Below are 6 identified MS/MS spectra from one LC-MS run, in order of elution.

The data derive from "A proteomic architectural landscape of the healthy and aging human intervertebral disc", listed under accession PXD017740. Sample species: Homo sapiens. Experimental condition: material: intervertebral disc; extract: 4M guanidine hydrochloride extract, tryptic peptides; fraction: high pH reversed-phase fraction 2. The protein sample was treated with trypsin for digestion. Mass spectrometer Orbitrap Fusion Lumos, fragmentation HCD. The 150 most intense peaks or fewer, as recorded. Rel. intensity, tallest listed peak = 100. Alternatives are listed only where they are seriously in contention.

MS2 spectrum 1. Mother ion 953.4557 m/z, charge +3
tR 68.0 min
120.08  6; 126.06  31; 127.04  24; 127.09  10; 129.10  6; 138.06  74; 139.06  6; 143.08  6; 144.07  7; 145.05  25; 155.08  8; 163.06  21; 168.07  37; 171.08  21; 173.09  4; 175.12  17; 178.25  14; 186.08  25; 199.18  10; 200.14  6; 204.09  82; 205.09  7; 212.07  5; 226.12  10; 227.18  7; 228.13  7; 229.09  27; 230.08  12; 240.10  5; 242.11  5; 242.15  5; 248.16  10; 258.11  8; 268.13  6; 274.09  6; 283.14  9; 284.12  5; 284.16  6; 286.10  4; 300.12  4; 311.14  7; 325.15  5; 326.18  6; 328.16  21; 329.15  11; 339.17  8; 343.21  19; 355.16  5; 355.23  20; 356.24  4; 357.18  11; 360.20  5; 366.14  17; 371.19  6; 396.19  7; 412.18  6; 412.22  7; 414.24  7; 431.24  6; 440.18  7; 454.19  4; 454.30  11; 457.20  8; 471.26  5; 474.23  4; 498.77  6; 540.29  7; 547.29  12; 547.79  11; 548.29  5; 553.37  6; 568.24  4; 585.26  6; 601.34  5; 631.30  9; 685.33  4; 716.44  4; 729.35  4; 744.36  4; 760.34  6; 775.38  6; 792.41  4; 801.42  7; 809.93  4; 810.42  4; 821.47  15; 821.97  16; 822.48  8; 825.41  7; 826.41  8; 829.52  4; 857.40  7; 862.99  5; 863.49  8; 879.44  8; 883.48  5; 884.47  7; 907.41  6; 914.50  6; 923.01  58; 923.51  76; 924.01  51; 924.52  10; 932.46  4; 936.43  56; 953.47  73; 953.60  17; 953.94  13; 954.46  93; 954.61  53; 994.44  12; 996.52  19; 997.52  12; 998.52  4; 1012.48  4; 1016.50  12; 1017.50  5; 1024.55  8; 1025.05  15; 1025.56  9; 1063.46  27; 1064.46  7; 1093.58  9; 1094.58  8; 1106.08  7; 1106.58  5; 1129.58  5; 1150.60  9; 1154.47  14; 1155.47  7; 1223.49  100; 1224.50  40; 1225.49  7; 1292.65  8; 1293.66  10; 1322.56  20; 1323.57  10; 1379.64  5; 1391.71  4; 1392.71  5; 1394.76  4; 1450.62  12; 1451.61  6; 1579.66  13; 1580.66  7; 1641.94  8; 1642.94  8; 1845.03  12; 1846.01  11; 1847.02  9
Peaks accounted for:
y2 248.16
b2 227.18
b3 355.23
b4 454.30
b5 553.37
y1-H2O 129.10
a2 199.18
ox HexNAc fragment 138.06
ox HexNAc fragment 144.07
ox HexNAc-2H2O 168.07
ox HexNAc-H2O 186.08
ox HexNAc 204.09
ox HexHexNAc 366.14
Y0^2 821.47
Y1^2 923.01
Y2^2 1024.55
Y0 1641.94
Y1 1845.03
ox HexNAc fragment+i 139.06
ox HexNAc+i 205.09
b3+i 356.24
Y0^2+i 821.97
Y0^2+2i 822.48
Y1^2+i 923.51
Y1^2+2i 924.01
Y1^2+3i 924.52
Y2^2+i 1025.05
Y2^2+2i 1025.56
Y0+i 1642.94
Putative peptide: LLQVVYLHSNN(+1216.42)ITK
Estimated confidence: very likely
Cleavages seen: 5 of 13
Order not fixed by the main ion series: Y6-I12, T13-K14

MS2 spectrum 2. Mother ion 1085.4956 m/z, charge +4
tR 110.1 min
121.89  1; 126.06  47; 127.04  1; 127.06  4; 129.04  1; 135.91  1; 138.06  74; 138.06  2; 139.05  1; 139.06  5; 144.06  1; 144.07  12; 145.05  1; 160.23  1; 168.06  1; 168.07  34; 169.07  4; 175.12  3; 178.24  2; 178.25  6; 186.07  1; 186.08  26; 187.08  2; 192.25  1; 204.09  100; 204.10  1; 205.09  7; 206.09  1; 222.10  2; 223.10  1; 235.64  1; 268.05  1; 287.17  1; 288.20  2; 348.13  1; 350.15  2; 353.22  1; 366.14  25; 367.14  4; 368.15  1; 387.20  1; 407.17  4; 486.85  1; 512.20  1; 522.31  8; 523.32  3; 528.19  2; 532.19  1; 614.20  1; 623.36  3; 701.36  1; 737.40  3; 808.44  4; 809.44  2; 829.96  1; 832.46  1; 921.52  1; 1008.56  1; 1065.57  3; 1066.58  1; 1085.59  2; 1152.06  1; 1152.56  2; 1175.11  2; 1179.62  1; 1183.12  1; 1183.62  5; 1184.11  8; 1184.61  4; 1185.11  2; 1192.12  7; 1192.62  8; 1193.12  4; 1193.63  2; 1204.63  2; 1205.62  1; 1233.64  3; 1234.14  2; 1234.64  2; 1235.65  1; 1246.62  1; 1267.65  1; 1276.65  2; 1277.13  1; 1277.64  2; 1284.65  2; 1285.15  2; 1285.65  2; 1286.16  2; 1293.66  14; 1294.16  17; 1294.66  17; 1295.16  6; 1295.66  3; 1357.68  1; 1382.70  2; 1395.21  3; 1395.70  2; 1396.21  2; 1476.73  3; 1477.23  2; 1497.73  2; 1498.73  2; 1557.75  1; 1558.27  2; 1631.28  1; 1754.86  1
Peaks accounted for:
y1 175.12
y2 288.20
y4 522.31
y5 623.36
y6 737.40
y7 808.44
y8 921.52
y9 1008.56
y10 1065.57
y11 1179.62
b8 832.46
b12 1204.63
b4-H2O 353.22
b14-H2O 1357.68
ox HexNAc fragment 138.06
ox HexNAc fragment 144.07
ox HexNAc-2H2O 168.07
ox HexNAc-H2O 186.08
ox HexNAc 204.09
ox HexHexNAc 366.14
ox Hex2HexNAc 528.19
Y0^2 1192.12
Y1^2 1293.66
Y2^2 1395.21
ox HexNAc fragment+i 139.06
ox HexNAc-2H2O+i 169.07
ox HexNAc-H2O+i 187.08
ox HexNAc+i 205.09
ox HexHexNAc+i 367.14
ox HexHexNAc+2i 368.15
y4+i 523.32
y7+i 809.44
y10+i 1066.58
Y0^2+i 1192.62
Y0^2+2i 1193.12
Y0^2+3i 1193.63
Y1^2+i 1294.16
Y1^2+2i 1294.66
Y1^2+3i 1295.16
Y2^2+i 1395.70
Y2^2+2i 1396.21
Putative peptide: LGLSFNSISAVDNGSLANTPHLR plus an N-glycan near 1956 Da; its composition is open
Estimated confidence: very likely

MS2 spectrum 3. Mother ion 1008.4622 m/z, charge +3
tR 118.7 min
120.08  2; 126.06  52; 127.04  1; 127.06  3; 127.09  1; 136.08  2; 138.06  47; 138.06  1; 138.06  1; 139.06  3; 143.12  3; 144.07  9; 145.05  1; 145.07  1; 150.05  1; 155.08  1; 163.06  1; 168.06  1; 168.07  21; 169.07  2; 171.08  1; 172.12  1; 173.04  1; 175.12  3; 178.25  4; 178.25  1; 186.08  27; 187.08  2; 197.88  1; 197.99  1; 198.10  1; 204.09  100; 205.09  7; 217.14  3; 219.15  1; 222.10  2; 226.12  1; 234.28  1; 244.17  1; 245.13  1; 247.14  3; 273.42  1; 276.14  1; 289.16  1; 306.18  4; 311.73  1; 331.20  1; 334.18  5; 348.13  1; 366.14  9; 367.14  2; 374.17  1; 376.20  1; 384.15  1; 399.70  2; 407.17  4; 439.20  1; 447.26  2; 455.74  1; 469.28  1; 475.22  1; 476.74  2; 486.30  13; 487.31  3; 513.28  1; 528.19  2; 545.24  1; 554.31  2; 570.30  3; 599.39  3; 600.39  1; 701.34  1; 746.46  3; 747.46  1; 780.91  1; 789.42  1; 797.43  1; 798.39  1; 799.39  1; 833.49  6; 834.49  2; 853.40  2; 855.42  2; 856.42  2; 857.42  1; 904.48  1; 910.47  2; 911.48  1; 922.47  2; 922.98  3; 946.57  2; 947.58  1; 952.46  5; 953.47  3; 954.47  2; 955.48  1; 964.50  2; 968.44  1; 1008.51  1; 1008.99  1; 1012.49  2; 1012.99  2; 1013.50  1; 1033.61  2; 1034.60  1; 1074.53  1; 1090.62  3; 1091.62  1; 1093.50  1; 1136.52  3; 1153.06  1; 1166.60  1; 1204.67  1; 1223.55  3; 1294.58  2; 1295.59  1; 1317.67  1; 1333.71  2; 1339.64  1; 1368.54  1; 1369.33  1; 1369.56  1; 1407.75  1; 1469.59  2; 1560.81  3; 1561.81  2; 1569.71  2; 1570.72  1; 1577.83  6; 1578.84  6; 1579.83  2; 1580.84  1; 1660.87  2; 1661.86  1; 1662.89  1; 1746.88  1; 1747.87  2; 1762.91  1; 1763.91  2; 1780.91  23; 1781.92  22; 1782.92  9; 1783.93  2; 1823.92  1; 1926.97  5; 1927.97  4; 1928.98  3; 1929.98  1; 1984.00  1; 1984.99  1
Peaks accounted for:
y1 175.12
y4 486.30
y5 599.39
y6 746.46
y7 833.49
y8 946.57
y9 1033.61
y10 1090.62
y11 1204.67
y12 1333.71
b2 245.13
b5 545.24
y4-NH3 469.28
a2 217.14
ox HexNAc fragment 138.06
ox HexNAc fragment 144.07
ox HexNAc-2H2O 168.07
ox HexNAc-H2O 186.08
ox HexNAc 204.09
ox HexHexNAc 366.14
ox Hex2HexNAc 528.19
Y0^2 789.42
Y0 1577.83
Y1 1780.91
Y1+Fuc 1926.97
Y2 1984.00
immonium F 120.08
ox HexNAc fragment+i 139.06
ox HexNAc fragment+i 145.07
ox HexNAc-2H2O+i 169.07
ox HexNAc-H2O+i 187.08
ox HexNAc+i 205.09
ox HexHexNAc+i 367.14
y4+i 487.31
y5+i 600.39
y6+i 747.46
y7+i 834.49
y8+i 947.58
y10+i 1091.62
Y0+i 1578.84
Y0+2i 1579.83
Y0+3i 1580.84
Y1+i 1781.92
Y1+2i 1782.92
Y1+3i 1783.93
Y1+Fuc+i 1927.97
Y1+Fuc+2i 1928.98
Y1+Fuc+3i 1929.98
Y2+i 1984.99
Putative peptide: MIEN(+1444.53)GSLSFLPTLR via the M+1 peak
Estimated confidence: very likely
Cleavages seen: 10 of 13
Order not fixed by the main ion series: M1-I2, P11-L13

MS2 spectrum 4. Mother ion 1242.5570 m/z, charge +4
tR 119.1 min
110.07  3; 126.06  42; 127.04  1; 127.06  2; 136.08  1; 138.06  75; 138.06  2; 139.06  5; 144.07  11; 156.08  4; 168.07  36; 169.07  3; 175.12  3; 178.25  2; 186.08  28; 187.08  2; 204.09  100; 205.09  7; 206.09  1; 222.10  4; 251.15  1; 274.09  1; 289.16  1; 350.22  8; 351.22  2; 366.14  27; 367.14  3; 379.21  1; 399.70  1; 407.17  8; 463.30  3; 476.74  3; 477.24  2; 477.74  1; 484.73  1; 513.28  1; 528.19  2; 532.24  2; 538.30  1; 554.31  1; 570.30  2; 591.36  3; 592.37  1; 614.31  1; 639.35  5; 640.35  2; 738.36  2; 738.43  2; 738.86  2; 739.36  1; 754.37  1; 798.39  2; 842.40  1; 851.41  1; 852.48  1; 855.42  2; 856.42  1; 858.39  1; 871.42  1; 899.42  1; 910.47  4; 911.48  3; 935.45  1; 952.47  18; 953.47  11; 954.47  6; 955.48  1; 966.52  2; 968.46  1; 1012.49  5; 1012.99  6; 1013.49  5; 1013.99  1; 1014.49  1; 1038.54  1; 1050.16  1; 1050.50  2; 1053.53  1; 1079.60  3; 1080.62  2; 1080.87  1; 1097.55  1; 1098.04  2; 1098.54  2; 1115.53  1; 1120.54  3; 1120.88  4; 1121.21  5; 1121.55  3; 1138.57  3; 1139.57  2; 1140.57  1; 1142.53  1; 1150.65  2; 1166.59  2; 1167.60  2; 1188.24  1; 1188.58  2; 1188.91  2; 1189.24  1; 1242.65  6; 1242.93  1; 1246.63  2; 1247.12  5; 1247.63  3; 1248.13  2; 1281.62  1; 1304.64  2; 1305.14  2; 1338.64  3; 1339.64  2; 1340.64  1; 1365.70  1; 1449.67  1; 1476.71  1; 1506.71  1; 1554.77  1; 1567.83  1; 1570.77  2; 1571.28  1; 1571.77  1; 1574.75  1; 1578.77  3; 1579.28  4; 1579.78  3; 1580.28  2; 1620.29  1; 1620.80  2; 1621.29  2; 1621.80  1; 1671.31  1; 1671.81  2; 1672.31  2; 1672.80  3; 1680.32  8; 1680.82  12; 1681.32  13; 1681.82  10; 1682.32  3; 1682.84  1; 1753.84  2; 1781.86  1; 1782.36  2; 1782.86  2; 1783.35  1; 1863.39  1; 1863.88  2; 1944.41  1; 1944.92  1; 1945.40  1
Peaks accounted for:
y1 175.12
y4 538.30
y5 639.35
y6 754.37
y12^2 738.36
b3 350.22
b4 463.30
b5 591.36
b6 738.43
b7 852.48
b8 966.52
b9 1079.60
b10 1150.65
y23-H2O^2 1338.64
ox HexNAc fragment 138.06
ox HexNAc fragment 144.07
ox HexNAc-2H2O 168.07
ox HexNAc-H2O 186.08
ox HexNAc 204.09
ox HexHexNAc 366.14
ox Hex2HexNAc 528.19
Y1^3 1120.54
Y2^3 1188.24
Y0^2 1578.77
Y1^2 1680.32
internal IH 251.15
internal HLQ 379.21
immonium H 110.07
immonium Y 136.08
ox HexNAc fragment+i 139.06
ox HexNAc-2H2O+i 169.07
ox HexNAc-H2O+i 187.08
ox HexNAc+i 205.09
ox HexNAc+2i 206.09
b3+i 351.22
ox HexHexNAc+i 367.14
b5+i 592.37
y5+i 640.35
y12^2+i 738.86
y12^2+2i 739.36
Y1^3+i 1120.88
Y1^3+2i 1121.21
Y1^3+3i 1121.55
Y2^3+i 1188.58
Y2^3+2i 1188.91
Y2^3+3i 1189.24
Y0^2+i 1579.28
Y0^2+2i 1579.78
Y0^2+3i 1580.28
Y1^2+i 1680.82
Y1^2+2i 1681.32
Y1^2+3i 1681.82
Putative peptide: VIHLQFNNIASITDDTFC(+57.02)KANDTSYIR carrying about 1810 Da of N-glycan of unsettled composition, taking the precursor as the M+1 isotope peak
Estimated confidence: very likely

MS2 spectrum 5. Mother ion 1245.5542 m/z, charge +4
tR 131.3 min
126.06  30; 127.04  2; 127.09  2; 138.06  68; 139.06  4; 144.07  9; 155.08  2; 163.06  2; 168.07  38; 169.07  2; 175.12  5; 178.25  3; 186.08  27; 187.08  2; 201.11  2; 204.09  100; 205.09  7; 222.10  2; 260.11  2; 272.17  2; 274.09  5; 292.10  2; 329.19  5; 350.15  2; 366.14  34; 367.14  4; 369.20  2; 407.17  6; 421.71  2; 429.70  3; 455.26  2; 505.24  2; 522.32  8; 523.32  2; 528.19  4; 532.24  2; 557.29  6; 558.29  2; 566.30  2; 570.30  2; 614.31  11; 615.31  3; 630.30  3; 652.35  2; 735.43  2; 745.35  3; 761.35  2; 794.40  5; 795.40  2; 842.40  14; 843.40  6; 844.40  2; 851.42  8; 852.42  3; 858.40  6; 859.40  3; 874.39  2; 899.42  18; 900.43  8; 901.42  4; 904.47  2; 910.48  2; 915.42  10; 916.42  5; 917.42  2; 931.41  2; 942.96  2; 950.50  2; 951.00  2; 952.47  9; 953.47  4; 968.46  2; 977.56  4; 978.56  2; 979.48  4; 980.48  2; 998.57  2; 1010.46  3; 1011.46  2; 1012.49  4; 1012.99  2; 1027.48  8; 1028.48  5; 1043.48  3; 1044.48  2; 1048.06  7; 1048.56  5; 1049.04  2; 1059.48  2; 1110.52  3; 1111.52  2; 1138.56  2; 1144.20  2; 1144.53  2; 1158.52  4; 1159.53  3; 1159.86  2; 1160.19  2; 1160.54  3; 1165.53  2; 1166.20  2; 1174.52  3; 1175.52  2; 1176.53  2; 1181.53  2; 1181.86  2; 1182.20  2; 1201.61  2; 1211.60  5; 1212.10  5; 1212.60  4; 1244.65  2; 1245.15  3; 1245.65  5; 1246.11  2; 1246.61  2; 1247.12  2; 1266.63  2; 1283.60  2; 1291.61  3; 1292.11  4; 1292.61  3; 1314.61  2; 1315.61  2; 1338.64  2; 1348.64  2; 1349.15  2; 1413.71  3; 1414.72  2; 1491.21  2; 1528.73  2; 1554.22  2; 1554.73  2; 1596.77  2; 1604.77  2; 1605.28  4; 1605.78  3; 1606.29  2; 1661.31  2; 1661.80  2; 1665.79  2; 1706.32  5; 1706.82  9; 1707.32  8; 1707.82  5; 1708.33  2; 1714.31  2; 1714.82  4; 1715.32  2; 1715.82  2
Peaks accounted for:
y1 175.12
y4 522.32
y6 735.43
y8 977.56
y11 1266.63
y12 1413.71
y13 1528.73
y14 1665.79
y21^2 1211.60
y22^2 1291.61
y26^2 1491.21
ox HexNAc fragment 138.06
ox HexNAc fragment 144.07
ox HexNAc-2H2O 168.07
ox HexNAc-H2O 186.08
ox HexNAc 204.09
ox HexHexNAc 366.14
ox Hex2HexNAc 528.19
Y0^2 1604.77
Y1^2 1706.32
ox HexNAc fragment+i 139.06
ox HexNAc-2H2O+i 169.07
ox HexNAc-H2O+i 187.08
ox HexNAc+i 205.09
ox HexHexNAc+i 367.14
y4+i 523.32
y8+i 978.56
y21^2+i 1212.10
y21^2+2i 1212.60
y22^2+i 1292.11
y22^2+2i 1292.61
y12+i 1414.72
Y0^2+i 1605.28
Y0^2+2i 1605.78
Y0^2+3i 1606.29
Y1^2+i 1706.82
Y1^2+2i 1707.32
Y1^2+3i 1707.82
Putative peptide: INGTQIC(+57.02)PNDLVAFHDFSSDLENVPHLR with an N-glycan of about 1769 Da, composition not settled, taking the precursor as the M+2 isotope peak
Estimated confidence: very likely

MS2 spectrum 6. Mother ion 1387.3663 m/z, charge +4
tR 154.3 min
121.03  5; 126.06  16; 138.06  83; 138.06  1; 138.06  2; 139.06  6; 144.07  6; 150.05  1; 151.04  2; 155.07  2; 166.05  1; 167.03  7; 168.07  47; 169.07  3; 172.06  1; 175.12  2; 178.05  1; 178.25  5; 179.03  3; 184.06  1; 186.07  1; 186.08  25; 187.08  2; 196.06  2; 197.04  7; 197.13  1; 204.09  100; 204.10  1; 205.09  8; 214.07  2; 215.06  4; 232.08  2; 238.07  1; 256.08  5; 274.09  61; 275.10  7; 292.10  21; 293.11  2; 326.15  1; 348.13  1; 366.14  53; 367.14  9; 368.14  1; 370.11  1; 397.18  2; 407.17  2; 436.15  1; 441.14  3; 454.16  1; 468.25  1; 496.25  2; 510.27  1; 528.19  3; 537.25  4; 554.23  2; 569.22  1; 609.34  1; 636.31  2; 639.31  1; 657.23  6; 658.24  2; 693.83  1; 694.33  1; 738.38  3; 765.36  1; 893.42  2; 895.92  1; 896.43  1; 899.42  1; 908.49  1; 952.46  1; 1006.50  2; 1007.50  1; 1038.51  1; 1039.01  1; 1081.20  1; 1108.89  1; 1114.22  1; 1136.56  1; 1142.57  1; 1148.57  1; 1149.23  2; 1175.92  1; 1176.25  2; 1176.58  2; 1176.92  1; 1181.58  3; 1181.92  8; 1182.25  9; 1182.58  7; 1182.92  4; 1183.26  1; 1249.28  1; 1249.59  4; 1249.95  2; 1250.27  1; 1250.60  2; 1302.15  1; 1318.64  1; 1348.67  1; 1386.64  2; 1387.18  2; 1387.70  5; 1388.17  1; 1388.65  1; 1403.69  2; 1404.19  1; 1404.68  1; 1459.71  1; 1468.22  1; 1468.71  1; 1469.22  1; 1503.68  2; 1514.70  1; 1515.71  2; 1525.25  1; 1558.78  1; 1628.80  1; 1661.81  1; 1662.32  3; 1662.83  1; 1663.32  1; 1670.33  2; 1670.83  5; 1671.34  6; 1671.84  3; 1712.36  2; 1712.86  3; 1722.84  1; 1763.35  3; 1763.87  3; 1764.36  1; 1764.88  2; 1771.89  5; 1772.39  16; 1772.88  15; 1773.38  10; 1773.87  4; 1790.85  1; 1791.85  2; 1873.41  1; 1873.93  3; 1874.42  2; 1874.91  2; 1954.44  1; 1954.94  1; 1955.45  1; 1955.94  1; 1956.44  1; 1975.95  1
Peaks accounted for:
y1 175.12
y5 537.25
y6 636.31
y7 765.36
y8 893.42
y9 1006.50
y11 1249.59
y12^2 693.83
y13 1514.70
y15 1790.85
y15^2 895.92
y16^2 952.46
y18^2 1038.51
b5 496.25
b6 609.34
b7 738.38
b13-NH3 1348.67
ox HexNAc fragment 138.06
ox HexNAc fragment 144.07
ox HexNAc-2H2O 168.07
ox HexNAc-H2O 186.08
ox HexNAc 204.09
ox NeuAc-H2O 274.09
ox NeuAc 292.10
ox HexHexNAc 366.14
ox Hex2HexNAc 528.19
ox HexHexNAcNeuAc 657.23
Y1^3 1181.58
Y2^3 1249.28
Y0^2 1670.33
Y1^2 1771.89
Y2^2 1873.41
Y3^2 1954.44
internal PNN 326.15
internal PNNA 397.18
internal PNNAL 510.27
internal PNNALE 639.31
ox HexNAc fragment+i 139.06
ox HexNAc-2H2O+i 169.07
ox HexNAc-H2O+i 187.08
ox HexNAc+i 205.09
ox NeuAc-H2O+i 275.10
ox NeuAc+i 293.11
ox HexHexNAc+i 367.14
ox HexHexNAc+2i 368.14
ox HexHexNAcNeuAc+i 658.24
y12^2+i 694.33
y15^2+i 896.43
y9+i 1007.50
y18^2+i 1039.01
Y1^3+i 1181.92
Y1^3+2i 1182.25
Y1^3+3i 1182.58
y11+i 1250.60
y13+i 1515.71
Y0^2+i 1670.83
Y0^2+2i 1671.34
Y0^2+3i 1671.84
Y1^2+i 1772.39
Y1^2+2i 1772.88
Y1^2+3i 1773.38
y15+i 1791.85
Y2^2+i 1873.93
Y2^2+2i 1874.42
Y2^2+3i 1874.91
Y3^2+i 1954.94
Y3^2+2i 1955.45
Y3^2+3i 1955.94
Putative peptide: VPNNALEGLEN(+2204.77)LTALYLQHNEIQEVGSSMR via the M+2 peak
Estimated confidence: very likely
Cleavages seen: 15 of 29
Order not fixed by the main ion series: V1-A5, G8-L12, T13-A14, Y16-L17, N20-E21, G26-M29